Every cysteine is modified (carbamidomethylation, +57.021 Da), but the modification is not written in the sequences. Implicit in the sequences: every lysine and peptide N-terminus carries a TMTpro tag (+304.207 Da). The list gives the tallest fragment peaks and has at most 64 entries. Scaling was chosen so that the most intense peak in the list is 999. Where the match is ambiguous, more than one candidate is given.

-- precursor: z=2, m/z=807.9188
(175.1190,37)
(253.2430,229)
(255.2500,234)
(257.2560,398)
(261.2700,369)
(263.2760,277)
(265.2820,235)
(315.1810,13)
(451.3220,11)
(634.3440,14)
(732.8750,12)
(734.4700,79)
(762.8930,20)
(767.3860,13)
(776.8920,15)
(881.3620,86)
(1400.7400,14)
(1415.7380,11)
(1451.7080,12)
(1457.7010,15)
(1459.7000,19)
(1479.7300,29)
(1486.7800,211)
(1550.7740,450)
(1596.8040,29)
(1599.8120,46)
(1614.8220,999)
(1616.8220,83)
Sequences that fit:
1. DEGCDPSVK (confidence 0.30)
Annotation: [(1614.8220, "prec"), (881.3620, "b5"), (734.4700, "y4"), (451.3220, "y1")]

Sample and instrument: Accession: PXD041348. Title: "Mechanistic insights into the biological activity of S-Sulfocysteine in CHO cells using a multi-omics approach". In terms of species, the sample is from Cricetulus griseus. The sample: run type: fraction series; strain: CHO-K1 GS; material: cells; extract: tryptic peptides, high pH reversed-phase fraction; fraction: fraction 1. The enzyme used for digestion was trypsin. Acquisition was done on timsTOF Pro.